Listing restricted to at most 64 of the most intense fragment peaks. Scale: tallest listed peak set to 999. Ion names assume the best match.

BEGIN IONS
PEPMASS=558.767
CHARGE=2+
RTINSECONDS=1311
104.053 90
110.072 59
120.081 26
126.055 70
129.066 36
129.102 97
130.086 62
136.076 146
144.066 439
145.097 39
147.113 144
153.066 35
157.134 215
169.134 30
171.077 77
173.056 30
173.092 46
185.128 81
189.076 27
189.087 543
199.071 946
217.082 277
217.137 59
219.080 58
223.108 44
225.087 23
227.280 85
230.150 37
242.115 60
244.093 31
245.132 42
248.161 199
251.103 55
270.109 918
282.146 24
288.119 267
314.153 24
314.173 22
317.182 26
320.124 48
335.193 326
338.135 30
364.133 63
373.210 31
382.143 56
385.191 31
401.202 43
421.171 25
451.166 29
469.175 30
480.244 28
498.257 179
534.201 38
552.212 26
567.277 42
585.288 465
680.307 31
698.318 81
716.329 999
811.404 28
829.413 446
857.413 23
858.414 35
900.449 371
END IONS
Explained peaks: {"imm(M)": 104.053, "y1-H2O": 129.102, "y1-NH3": 130.086, "imm(Y)": 136.076, "int(TA-CO)": 145.097, "y1": 147.113, "int(AI-CO)": 157.134, "int(TA)": 173.092, "int(AI)": 185.128, "a2": 189.087, "b2-H2O": 199.071, "b2": 217.082, "int(IM-CO)": 217.137, "int(MS)": 219.080, "int(SY-CO)": 223.108, "y2-H2O": 230.150, "int(IM)": 245.132, "y2": 248.161, "int(SY)": 251.103, "b3-H2O": 270.109, "b3": 288.119, "y3-H2O": 317.182, "int(SYS-H2O)": 320.124, "y3": 335.193, "int(SYS)": 338.135, "int(MSY-H2O)": 364.133, "a4": 373.210, "int(MSY)": 382.143, "b4": 401.202, "int(MSYS)": 469.175, "y4-H2O": 480.244, "y4": 498.257, "y5-H2O": 567.277, "y5": 585.288, "y6-H2O": 698.318, "y6": 716.329, "y7-H2O": 811.404, "y7": 829.413, "y8": 900.449}
Sequence: DTAIMSYSTK - almost certain
Calculated mass: 1115.5169 Da; Share of listed intensity explained: 85%; Cleavages seen: 8 of 9; Order taken from the database: D1-T2

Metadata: The protein sample was treated with trypsin for digestion. Precursor fragmentation: HCD.